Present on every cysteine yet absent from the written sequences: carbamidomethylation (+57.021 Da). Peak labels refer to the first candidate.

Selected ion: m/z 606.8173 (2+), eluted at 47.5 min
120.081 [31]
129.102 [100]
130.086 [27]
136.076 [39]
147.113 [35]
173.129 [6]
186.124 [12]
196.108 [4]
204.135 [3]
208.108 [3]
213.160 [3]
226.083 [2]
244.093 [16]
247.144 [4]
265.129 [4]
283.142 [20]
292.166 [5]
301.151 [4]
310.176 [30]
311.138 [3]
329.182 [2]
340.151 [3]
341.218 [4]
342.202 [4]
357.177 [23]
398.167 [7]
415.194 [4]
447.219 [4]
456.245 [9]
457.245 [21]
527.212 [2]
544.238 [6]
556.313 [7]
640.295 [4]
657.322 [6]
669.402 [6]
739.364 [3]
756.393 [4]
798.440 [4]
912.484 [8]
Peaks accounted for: y(1) +K (147.11) | y(2) +Y (310.18) | y(3) +F (457.25) | y(4) +V (556.31) | y(5) +L (669.40) | y(6) +E (798.44) | y(7) +N (912.48) | b(3) +DGK (301.15) | b(4) +N (415.19) | b(5) +E (544.24) | b(6) +L (657.32) | b(7) +V (756.39) | y(1)-H2O (129.10) | y(1)-NH3 (130.09) | y(2)-H2O (292.17) | b(3)-H2O (283.14) | b(4)-NH3 (398.17) | b(5)-NH3 (527.21) | b(6)-NH3 (640.30) | b(7)-NH3 (739.36) | GK internal (186.12) | LV internal (213.16) | NE-H2O internal (226.08) | NE internal (244.09) | VF internal (247.14) | FY internal (311.14) | ELV internal (342.20) | NEL internal (357.18) | NELV internal (456.25) | F immonium (120.08) | Y immonium (136.08)
Best hit: DGKNELVFYK (confidence 99%)
Mods: none
Calculated mass: 1211.6186 Da
Precursor error: +1.2 ppm
Bonds covered: 7 of 9
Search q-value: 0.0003
Protein match: Outer membrane hemin-binding protein A (TDE_2056, Q73L10)
Taxon: Treponema denticola
Observed mass: 1211.620 Da
Residues whose order the peaks leave open: D1-K3

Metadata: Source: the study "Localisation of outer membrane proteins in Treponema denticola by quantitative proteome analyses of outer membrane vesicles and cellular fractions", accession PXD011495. In terms of species, the sample is from Treponema denticola ATCC 35405. Conditions of this sample: strain: ATCC 35405. The protein sample was treated with trypsin for digestion. Which instrument and fragmentation? Q Exactive and HCD.